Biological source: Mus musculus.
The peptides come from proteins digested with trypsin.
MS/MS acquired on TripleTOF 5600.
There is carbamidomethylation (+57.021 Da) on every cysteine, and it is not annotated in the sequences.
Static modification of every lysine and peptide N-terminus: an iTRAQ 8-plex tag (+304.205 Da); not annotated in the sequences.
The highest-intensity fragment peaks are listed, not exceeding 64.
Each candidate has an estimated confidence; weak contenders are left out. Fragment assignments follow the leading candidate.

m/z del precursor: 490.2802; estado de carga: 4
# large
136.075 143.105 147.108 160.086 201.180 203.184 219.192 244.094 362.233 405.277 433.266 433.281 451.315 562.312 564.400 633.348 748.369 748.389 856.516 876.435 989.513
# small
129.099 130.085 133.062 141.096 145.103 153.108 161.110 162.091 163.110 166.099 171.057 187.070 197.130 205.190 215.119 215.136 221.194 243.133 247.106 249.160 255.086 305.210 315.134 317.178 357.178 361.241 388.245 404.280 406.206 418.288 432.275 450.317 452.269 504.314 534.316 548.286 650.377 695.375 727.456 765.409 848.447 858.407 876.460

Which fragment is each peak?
[(451.315, "y1 +K"), (564.400, "y2 +L"), (727.456, "y3 +Y"), (856.516, "y4 +E"), (362.233, "b1 +G"), (433.266, "b2 +A"), (562.312, "b3 +E"), (633.348, "b4 +A"), (748.369, "b5 +D"), (876.435, "b6 +Q"), (989.513, "b7 +I"), (405.277, "a2"), (534.316, "a3"), (187.070, "int. AD"), (215.136, "int. IE-CO"), (243.133, "int. IE"), (357.178, "int. DQI"), (136.075, "Y immonium"), (305.210, "intact tag")]

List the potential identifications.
{"GAEADQIIEYLK": "99%"}

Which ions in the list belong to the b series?
b1, b2, b3, b4, b5, b6 and b7.

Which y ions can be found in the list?
y1, y2, y3 and y4.